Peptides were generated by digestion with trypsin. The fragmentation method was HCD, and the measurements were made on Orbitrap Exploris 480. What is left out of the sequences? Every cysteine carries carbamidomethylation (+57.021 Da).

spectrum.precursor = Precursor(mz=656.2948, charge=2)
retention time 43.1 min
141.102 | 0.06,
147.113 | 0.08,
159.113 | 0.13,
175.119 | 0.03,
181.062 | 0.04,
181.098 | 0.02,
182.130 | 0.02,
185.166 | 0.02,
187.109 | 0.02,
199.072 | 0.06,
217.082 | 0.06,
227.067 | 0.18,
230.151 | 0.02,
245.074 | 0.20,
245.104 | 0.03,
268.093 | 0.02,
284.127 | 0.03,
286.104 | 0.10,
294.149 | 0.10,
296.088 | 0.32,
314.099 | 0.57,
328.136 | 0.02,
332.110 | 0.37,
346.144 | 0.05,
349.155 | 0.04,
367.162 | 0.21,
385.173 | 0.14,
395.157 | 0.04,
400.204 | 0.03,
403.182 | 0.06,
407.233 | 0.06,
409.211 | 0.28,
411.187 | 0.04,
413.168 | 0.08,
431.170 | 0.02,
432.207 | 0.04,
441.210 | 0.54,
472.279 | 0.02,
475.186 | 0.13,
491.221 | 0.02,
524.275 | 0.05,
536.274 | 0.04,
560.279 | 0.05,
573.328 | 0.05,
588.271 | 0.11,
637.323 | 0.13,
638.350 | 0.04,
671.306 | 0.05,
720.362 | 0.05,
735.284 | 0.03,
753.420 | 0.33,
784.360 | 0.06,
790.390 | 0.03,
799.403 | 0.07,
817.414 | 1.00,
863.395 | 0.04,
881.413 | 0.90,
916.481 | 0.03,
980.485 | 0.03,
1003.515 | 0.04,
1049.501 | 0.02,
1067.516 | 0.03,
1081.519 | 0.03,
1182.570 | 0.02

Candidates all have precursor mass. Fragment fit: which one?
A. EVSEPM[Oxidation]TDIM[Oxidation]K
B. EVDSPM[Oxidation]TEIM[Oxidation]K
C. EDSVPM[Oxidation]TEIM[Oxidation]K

Candidate C. Matched b and y ions per candidate: 3 for A, 9 for B and 11 for C.

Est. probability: 0.99
Peak labels:
147.113  y1+
294.149  y2+
407.233  y3+
536.274  y4+
637.323  y5+
784.360  y6+
881.413  y7+
441.210  y7++
980.485  y8+
1067.516  y9+
332.110  b3+
230.151  y2-CH4SO+
472.279  y4-CH4SO+
573.328  y5-CH4SO+
720.362  y6-CH4SO+
817.414  y7-CH4SO+
863.395  y7-H2O+
409.211  y7-CH4SO++
432.207  y7-H2O++
916.481  y8-CH4SO+
1003.515  y9-CH4SO+
1049.501  y9-H2O+
227.067  b2-H2O+
314.099  b3-H2O+
413.168  b4-H2O+
217.082  a2+
159.113  internal SV-CO
187.109  internal SV
328.136  internal PM[Oxidation]T-H2O
346.144  internal PM[Oxidation]T
475.186  internal PM[Oxidation]TE
491.221  internal M[Oxidation]TEI
588.271  internal PM[Oxidation]TEI